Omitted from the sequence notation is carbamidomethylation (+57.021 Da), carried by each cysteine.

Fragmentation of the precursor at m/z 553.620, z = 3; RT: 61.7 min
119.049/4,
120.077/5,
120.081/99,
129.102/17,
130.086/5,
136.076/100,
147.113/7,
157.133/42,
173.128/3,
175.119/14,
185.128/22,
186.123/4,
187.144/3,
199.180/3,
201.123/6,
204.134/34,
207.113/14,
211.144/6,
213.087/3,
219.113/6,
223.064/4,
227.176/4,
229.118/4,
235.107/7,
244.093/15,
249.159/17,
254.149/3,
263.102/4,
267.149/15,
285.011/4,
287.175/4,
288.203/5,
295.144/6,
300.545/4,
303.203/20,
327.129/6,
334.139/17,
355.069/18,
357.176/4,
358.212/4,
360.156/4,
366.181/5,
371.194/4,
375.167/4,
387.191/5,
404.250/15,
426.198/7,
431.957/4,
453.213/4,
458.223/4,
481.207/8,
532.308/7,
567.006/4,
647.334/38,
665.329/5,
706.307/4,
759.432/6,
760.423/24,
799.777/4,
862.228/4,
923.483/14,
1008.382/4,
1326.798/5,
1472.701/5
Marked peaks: y1 +K (147.113), y2 +G (204.134), y3 +V (303.203), y4 +T (404.250), y5 +Q (532.308), y6 +D (647.334), y7 +L (760.423), y8 +Y (923.483), b2 +AL (185.128), b4 +AD (371.194), b6 +FF (665.329), y1-H2O (129.102), y1-NH3 (130.086), y2-H2O (186.123), a2 (157.133), int(TV-CO) (173.128), int(TV) (201.123), int(AY-CO) (207.113), int(FA) (219.113), int(LD) (229.118), int(AY) (235.107), int(DQ) (244.093), int(DF) (263.102), int(FF-CO) (267.149), int(FF) (295.144), int(ADF) (334.139), int(LDQ) (357.176), int(FFA) (366.181), int(LDQT) (458.223), int(ADFF) (481.207), imm F (120.081), imm Y (136.076)
Peptide call: ALADFFAYLDQTVGK (99%)
PTMs: none; Cleavages seen: 11 of 14; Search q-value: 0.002; Measured neutral mass: 1657.838 Da; Order not fixed by the main ion series: A1-L2, A3-D4

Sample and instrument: Digestion was done with trypsin. MS2 spectra: HCD, acquired on Q Exactive.